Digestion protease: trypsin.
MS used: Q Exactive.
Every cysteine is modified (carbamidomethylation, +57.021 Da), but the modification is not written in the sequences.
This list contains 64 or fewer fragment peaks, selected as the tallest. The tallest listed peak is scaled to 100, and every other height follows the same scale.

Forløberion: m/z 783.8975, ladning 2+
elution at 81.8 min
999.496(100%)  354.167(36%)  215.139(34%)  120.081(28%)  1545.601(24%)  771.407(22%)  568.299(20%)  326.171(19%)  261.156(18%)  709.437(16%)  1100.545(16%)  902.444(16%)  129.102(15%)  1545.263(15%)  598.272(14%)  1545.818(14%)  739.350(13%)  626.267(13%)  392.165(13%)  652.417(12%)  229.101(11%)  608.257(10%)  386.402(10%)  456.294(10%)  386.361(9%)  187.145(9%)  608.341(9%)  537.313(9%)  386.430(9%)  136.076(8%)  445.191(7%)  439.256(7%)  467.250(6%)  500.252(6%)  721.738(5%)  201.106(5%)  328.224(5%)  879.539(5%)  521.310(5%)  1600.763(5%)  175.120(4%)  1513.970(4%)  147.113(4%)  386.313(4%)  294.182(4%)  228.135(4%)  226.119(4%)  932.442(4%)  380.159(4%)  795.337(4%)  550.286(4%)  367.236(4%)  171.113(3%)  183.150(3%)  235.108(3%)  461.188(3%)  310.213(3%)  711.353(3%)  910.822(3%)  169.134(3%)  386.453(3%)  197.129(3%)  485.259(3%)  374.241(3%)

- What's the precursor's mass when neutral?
  M = (m/z − 1.00728) × 2 = 1565.780 Da.

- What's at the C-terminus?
  Lysine, K.

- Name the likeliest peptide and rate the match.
  [Gln->pyro-Glu]-QEILTPMYSFINK
How sure: 99%
Not ruled out: none found

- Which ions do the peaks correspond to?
  120.081 F immonium
129.102 y1-18
136.076 Y immonium
147.113 y1
187.145 internal LT-28
197.129 internal LT-18
201.106 internal PM-28
215.139 internal LT
228.135 internal IN
229.101 internal PM
235.108 internal SF
261.156 y2
310.213 internal ILT-18
326.171 a3
328.224 internal ILT
354.167 b3
374.241 y3
392.165 internal PMY
439.256 a4
467.250 b4
500.252 y8^2+
521.310 y4
550.286 b5-18
568.299 b5
608.341 y5
626.267 internal PMYSF
739.350 internal PMYSFI
771.407 y6
902.444 y7
999.496 y8
1100.545 y9

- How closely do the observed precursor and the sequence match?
  Calculation gives m/z 783.8973, hence an error of +0.3 ppm.

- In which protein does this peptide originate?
  Uncharacterized protein (FUT82_07425, A0A0B7GVD1, Treponema phagedenis), residues 152 to 164.

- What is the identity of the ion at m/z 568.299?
  m/z 568.299 corresponds to b5, i.e. the first 5 residues (QEILT), charge 1+.